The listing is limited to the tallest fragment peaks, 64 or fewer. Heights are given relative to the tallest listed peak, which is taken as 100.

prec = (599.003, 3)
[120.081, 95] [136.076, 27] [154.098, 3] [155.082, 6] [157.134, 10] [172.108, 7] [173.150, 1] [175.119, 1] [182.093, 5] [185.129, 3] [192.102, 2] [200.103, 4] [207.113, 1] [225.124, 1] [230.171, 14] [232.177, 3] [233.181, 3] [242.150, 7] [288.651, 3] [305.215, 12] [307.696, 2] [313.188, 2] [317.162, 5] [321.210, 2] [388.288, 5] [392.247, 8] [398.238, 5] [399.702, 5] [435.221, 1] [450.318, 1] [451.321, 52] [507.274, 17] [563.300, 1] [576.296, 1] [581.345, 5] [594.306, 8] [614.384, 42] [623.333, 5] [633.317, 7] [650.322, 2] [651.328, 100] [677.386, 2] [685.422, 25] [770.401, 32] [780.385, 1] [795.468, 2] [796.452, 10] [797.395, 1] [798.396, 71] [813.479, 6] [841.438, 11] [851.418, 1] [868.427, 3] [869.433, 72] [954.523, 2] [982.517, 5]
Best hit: (+304.21)-SDSGFAIQAYK(+304.21)
Reliability: high, 99%
Monoisotopic mass: 1793.9809 Da | Matched intensity: 89% | Bonds covered: 10 of 10 | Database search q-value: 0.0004
Peak assignments:
[120.081, 95][imm(F)] [136.076, 27][imm(Y)] [154.098, 3][?] [155.082, 6][?] [157.134, 10][internal AI-CO] [172.108, 7][internal QA-CO] [173.150, 1][?] [175.119, 1][?] [182.093, 5][?] [185.129, 3][internal AI] [192.102, 2][?] [200.103, 4][internal QA] [207.113, 1][?] [225.124, 1][?] [230.171, 14][?] [232.177, 3][?] [233.181, 3][?] [242.150, 7][internal IQ] [288.651, 3][?] [305.215, 12][cleaved tag] [307.696, 2][y2²⁺] [313.188, 2][internal AIQ] [317.162, 5][?] [321.210, 2][?] [388.288, 5][?] [392.247, 8][b1] [398.238, 5][?] [399.702, 5][?] [435.221, 1][?] [450.318, 1][?] [451.321, 52][y1] [507.274, 17][b2] [563.300, 1][?] [576.296, 1][b3-H2O] [581.345, 5][?] [594.306, 8][b3] [614.384, 42][y2] [623.333, 5][a4] [633.317, 7][b4-H2O] [650.322, 2][?] [651.328, 100][b4] [677.386, 2][?] [685.422, 25][y3] [770.401, 32][a5] [780.385, 1][b5-H2O] [795.468, 2][y4-H2O] [796.452, 10][y4-NH3] [797.395, 1][?] [798.396, 71][b5] [813.479, 6][y4] [841.438, 11][a6] [851.418, 1][b6-H2O] [868.427, 3][?] [869.433, 72][b6] [954.523, 2][a7] [982.517, 5][b7]

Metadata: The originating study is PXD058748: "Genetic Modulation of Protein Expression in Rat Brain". Sample from Rattus norvegicus. Recorded for this sample: material: whole brain. Enzymatic digestion was performed using trypsin. Instrument = Orbitrap Fusion; fragmentation = HCD.